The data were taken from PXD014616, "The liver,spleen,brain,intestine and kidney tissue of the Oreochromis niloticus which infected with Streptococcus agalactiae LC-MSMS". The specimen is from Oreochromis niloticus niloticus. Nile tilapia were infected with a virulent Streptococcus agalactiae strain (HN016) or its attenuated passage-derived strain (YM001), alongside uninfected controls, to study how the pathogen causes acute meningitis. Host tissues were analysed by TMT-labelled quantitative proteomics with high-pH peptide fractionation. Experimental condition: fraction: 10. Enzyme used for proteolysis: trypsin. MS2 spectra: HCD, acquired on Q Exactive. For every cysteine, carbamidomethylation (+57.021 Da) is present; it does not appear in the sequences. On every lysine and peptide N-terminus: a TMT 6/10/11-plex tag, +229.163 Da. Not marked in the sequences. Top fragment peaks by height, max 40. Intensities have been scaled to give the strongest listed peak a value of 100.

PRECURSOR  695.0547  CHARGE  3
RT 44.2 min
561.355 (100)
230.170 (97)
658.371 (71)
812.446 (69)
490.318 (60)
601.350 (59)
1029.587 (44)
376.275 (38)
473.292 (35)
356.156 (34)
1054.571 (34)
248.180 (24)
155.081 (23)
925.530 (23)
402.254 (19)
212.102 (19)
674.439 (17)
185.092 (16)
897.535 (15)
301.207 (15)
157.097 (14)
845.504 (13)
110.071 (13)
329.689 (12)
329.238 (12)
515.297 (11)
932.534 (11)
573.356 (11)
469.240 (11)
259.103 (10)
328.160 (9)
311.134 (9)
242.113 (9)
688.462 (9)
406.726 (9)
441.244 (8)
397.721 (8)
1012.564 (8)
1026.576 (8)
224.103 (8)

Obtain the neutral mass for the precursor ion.
A neutral mass of 2082.142 Da follows from (m/z − 1.00728) × 3.

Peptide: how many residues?
17 residues long.

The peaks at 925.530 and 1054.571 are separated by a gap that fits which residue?
Taking the difference yields 129.041, in agreement with glutamate (E), residue mass 129.043.

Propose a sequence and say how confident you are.
* ATAQGPGLEPSGNIANK 0.99

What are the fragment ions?
y3 561.36 | intact tag 230.17 | b5 658.37 | b7 812.45 | y2 490.32 | b4 601.35 | y8 1029.59 | y1 376.28 | b3 473.29 | int PSGN 356.16 | b9 1054.57 | int GP 155.08 | b8 925.53 | b2 402.25 | int GPG 212.10 | y4 674.44 | int PS 185.09 | a8 897.54 | b1 301.21 | int PS-CO 157.10 | y6 845.50 | y8 2+ 515.30 | y7 932.53 | a4 573.36 | int PSGNI 469.24 | int SGN 259.10 | int PSG 242.11 | y8-NH3 1012.56 | a9 1026.58 | int PSG-H2O 224.10

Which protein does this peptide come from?
Filamin A (flna, I3KN85), residues 384 to 400.